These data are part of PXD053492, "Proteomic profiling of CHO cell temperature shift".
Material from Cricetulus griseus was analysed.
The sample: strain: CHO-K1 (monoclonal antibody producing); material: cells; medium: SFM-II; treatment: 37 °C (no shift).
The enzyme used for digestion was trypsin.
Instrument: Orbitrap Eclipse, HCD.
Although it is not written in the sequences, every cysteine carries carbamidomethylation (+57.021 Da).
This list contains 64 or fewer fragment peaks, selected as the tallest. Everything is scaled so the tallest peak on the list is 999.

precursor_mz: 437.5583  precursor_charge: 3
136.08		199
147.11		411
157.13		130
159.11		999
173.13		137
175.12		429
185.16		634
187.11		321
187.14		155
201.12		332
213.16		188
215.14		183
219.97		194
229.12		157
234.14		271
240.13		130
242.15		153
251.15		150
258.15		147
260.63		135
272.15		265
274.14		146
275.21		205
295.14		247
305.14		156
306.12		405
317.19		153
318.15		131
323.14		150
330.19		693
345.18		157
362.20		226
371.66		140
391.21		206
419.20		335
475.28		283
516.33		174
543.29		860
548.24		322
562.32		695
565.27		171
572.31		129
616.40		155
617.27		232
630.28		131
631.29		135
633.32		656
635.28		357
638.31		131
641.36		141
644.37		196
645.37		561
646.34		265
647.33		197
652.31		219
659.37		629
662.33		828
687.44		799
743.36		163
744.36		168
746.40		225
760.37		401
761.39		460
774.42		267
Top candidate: QGHLESPSLQSK [0.99]
Modified residues: none | Chemical formula: C55H91N17O20 | Precursor error: -7.3 ppm | Backbone bonds with an ion: 8 of 11 | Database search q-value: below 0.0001 | Residues the ladder does not order: Q1-H3, L4-E5
Explained peaks: {"562.32": "y5", "330.19": "y6(2+)", "659.37": "y6", "147.11": "y1", "306.12": "b3-NH3", "635.28": "b6-NH3", "419.20": "b4-NH3", "548.24": "b5-NH3", "475.28": "y4", "234.14": "y2", "362.20": "y3", "746.40": "y7", "652.31": "b6", "565.27": "b5", "345.18": "y3-NH3", "305.14": "b3-H2O", "323.14": "b3", "274.14": "b5-H2O(2+)", "641.36": "y6-H2O", "318.15": "b6-NH3(2+)"}